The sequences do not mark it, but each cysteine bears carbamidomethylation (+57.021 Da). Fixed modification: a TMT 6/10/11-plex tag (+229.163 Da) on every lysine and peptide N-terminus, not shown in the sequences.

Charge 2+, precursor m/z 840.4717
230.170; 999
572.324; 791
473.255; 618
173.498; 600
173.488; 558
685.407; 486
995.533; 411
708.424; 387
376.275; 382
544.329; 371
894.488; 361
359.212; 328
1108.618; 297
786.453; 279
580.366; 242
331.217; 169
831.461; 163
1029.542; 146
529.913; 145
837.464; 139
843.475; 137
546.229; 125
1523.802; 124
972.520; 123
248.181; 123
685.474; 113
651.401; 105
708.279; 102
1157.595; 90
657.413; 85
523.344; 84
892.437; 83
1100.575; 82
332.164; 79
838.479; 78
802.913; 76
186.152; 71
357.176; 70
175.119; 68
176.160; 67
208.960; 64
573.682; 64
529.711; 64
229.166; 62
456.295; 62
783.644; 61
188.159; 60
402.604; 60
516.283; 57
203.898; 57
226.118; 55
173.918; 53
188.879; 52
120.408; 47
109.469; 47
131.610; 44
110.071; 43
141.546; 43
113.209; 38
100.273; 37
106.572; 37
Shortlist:
1. ENVLTGEGAGFK (99%)
Theoretical neutral mass: 1678.9296 Da; Explained intensity: 67%; Bonds covered: 11 of 11
Peak identities:
  230.170 intact tag
  331.217 a1
  359.212 b1
  376.275 y1
  473.255 b2
  523.344 y2
  544.329 a3
  572.324 b3
  580.366 y3
  651.401 y4
  657.413 a4
  685.407 b4
  708.424 y5
  786.453 b5
  831.461 parent-H2O²⁺
  837.464 y6
  843.475 b6
  894.488 y7
  972.520 b7
  995.533 y8
  1029.542 b8
  1100.575 b9
  1108.618 y9
  1157.595 b10

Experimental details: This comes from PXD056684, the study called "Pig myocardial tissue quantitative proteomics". The sample derives from Sus scrofa domesticus. Sample details: strain: Large White; material: myocardial tissue. Proteins were digested with trypsin. Which instrument and fragmentation? Orbitrap Fusion and HCD.